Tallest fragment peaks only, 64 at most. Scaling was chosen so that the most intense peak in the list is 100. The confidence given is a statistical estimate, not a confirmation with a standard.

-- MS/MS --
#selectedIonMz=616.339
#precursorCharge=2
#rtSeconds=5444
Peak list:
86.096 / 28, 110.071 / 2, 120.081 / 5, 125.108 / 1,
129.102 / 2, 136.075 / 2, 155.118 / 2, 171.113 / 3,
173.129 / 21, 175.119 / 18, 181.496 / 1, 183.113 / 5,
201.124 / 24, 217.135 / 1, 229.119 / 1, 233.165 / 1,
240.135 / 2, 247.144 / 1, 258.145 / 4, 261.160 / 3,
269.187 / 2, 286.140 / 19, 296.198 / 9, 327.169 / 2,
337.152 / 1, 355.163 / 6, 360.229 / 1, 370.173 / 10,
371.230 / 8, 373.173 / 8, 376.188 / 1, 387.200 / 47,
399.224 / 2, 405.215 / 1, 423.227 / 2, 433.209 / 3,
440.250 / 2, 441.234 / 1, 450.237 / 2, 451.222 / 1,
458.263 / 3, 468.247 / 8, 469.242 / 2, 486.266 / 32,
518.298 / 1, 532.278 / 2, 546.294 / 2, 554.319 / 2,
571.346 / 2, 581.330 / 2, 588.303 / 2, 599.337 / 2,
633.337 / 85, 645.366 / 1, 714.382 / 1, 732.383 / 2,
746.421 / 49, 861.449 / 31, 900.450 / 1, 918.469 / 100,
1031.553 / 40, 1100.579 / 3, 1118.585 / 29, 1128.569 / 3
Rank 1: LSLGDIFVPDR
Match confidence: 99%
Elemental formula: C56H90N14O17
Calculated monoisotopic mass: 1230.6608 Da
Bonds covered: 8 of 10
From protein: Transcription factor/nuclear export subunit 2 (TGME49_270930, S8F4P7)
Position in protein: 1788-1798
Order taken from the database: D5-I6, P9-D10
Fragment annotation:
m/z 175.119: y1
m/z 387.200: y3
m/z 486.266: y4
m/z 633.337: y5
m/z 861.449: y7
m/z 918.469: y8
m/z 1031.553: y9
m/z 1118.585: y10
m/z 201.124: b2
m/z 371.230: b4
m/z 599.337: b6
m/z 370.173: y3-17
m/z 469.242: y4-17
m/z 451.222: y8-17^2
m/z 1100.579: y10-18
m/z 183.113: b2-18
m/z 296.198: b3-18
m/z 468.247: b5-18
m/z 581.330: b6-18
m/z 173.129: a2
m/z 571.346: a6
m/z 171.113: internal-LG
m/z 229.119: internal-DI
m/z 233.165: internal-IF-28
m/z 240.135: internal-SLG-18
m/z 247.144: internal-FV
m/z 258.145: internal-SLG
m/z 261.160: internal-IF
m/z 286.140: internal-LGD
m/z 360.229: internal-IFV
m/z 373.173: internal-SLGD
m/z 376.188: internal-DIF
m/z 399.224: internal-LGDI
m/z 433.209: internal-GDIF
m/z 86.096: immonium L/I
m/z 120.081: immonium F

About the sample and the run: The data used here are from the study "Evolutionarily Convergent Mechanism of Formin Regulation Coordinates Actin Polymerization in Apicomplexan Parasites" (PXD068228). Sample organism: Toxoplasma gondii ME49. Recorded for this sample: strain: ME49; extract: in-gel tryptic digest. Proteins were cut into peptides with trypsin. Measurements were performed with Orbitrap Eclipse as the instrument.